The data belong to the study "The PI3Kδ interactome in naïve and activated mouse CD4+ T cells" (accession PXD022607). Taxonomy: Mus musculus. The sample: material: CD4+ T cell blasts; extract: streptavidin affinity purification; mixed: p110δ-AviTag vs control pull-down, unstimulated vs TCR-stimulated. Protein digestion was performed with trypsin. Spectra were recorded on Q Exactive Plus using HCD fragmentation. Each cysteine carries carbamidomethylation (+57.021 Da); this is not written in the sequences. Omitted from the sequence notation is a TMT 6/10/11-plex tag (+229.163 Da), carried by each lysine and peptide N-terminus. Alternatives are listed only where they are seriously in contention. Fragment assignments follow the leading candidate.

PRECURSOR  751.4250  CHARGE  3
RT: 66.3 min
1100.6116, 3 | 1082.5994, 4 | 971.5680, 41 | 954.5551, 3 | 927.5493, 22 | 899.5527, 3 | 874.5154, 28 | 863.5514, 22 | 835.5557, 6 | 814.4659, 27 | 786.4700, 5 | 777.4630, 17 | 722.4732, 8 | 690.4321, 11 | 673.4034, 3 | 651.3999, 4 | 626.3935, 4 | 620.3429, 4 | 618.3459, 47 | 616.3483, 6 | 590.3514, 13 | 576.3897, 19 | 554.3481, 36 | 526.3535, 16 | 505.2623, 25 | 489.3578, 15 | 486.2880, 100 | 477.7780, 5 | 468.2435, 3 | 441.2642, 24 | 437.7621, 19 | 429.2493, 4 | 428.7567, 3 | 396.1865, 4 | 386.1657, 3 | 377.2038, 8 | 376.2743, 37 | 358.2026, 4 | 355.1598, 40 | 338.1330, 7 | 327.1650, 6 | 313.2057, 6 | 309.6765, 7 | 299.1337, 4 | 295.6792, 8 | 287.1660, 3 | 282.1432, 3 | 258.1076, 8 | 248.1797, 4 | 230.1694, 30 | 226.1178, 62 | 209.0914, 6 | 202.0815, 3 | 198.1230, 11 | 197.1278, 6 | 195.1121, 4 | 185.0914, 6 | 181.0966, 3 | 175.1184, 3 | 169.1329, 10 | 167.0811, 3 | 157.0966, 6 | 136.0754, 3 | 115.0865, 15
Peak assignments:
y7^2+: 486.2880
internal-PQ: 226.1178
b3: 618.3459
y7: 971.5680
internal-PQE: 355.1598
y1: 376.2743
b3-CH4SO: 554.3481
cleaved tag: 230.1694
y6: 874.5154
b5: 814.4659
b2: 505.2623
b2-CH4SO: 441.2642
b6: 927.5493
b6-CH4SO: 863.5514
y6^2+: 437.7621
y3: 576.3897
y5: 777.4630
y2: 489.3578
a3: 590.3514
internal-PQ-CO: 198.1230
y4: 690.4321
internal-PV-CO: 169.1329
internal-QE: 258.1076
b1: 377.2038
internal-PS-CO: 157.0966
internal-PS: 185.0914
internal-PV: 197.1278
y7-NH3^2+: 477.7780
a5: 786.4700
internal-PSN: 299.1337
y6-NH3^2+: 429.2493
b4-CH4SO: 651.3999
internal-PP: 195.1121
y8-H2O: 1082.5994
internal-PPSN: 396.1865
internal-PPS: 282.1432
a6: 899.5527
y8: 1100.6116
internal-PS-H2O: 167.0811
y4-NH3: 673.4034
internal-SN: 202.0815
internal-LPQE: 468.2435
y6-H2O^2+: 428.7567
internal-PSNS: 386.1657
Matches:
#1 M(+15.99)QIPVLPQEPPSNSLK: secure
PTMs: oxidation on M1
Formula: C95[13C]8H172N22[15N]2O29S
Calculated mass: 2251.2652 Da
Mass error: -5.3 ppm
Bond coverage: 13 of 15
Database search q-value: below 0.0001
Organism: Mus musculus
Neutral mass: 2251.253 Da